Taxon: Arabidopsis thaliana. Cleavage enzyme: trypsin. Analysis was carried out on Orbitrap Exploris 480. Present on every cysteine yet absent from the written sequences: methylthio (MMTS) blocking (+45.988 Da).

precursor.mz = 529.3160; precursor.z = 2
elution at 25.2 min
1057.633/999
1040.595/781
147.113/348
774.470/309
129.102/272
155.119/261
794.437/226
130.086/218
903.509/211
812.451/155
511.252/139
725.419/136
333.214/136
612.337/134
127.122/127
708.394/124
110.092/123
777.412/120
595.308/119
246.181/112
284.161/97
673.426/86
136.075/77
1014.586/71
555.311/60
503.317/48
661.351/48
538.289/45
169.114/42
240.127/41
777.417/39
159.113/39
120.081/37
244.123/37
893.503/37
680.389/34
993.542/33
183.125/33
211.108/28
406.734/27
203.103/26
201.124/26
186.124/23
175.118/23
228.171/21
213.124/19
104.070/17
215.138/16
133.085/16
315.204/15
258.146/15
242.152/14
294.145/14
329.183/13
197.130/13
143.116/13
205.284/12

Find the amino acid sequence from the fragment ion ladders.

The precursor at m/z 529.3160 with charge 2+ has a neutral mass of 1056.617 Da.

y series (read from the C-terminus; start 19.018, water plus a proton):
y1 147.113: +128.095 = K
y2 246.181: +99.068 = V
y3 333.214: +87.033 = S
y5 503.317: +170.103 = a gap that could be A + V, or G + L/I
y7 673.426: +170.109 = a gap that could be A + V, or G + L/I
y8 774.470: +101.044 = T
y9 903.509: +129.039 = E
Difference between MH+ and the last y ion: 154.12 = K with the terminal +26.02

For the b series, read from the N-terminus and start from a proton (1.007):
b1 155.119: +154.112 = K with the terminal +26.02
b2 284.161: +129.042 = E
b ion 555.311: +271.150 = a stretch of undetermined residues
b ion 612.337: +57.026 = G
b ion 725.419: +113.082 = L/I
b ion 812.451: +87.032 = S
Gap from the last b ion to MH+ - H2O: 227.16 = a gap that could be K + V

Reading, N- to C-terminus: (+26.02)-KET<170.109>GLSVK (unresolved stretches are given as masses). L = Leu or Ile.

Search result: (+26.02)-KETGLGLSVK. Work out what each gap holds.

Gap 170.109 -> GL (170.106)
The peptide's calculated mass is 1056.618 Da.

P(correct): 90%
Labelled peaks:
| m/z | ion |
|---|---|
| 127.122 | a1+ |
| 129.102 | y1-H2O+ |
| 130.086 | y1-NH3+ |
| 147.113 | y1+ |
| 155.119 | b1+ |
| 201.124 | int(LS) |
| 228.171 | y2-H2O+ |
| 246.181 | y2+ |
| 258.146 | int(GLS) |
| 284.161 | b2+ |
| 315.204 | y3-H2O+ |
| 329.183 | int(TGLG) |
| 333.214 | y3+ |
| 406.734 | b8++ |
| 503.317 | y5+ |
| 538.289 | b5-NH3+ |
| 555.311 | b5+ |
| 595.308 | b6-NH3+ |
| 612.337 | b6+ |
| 673.426 | y7+ |
| 708.394 | b7-NH3+ |
| 725.419 | b7+ |
| 774.470 | y8+ |
| 794.437 | b8-H2O+ |
| 812.451 | b8+ |
| 893.503 | b9-H2O+ |
| 903.509 | y9+ |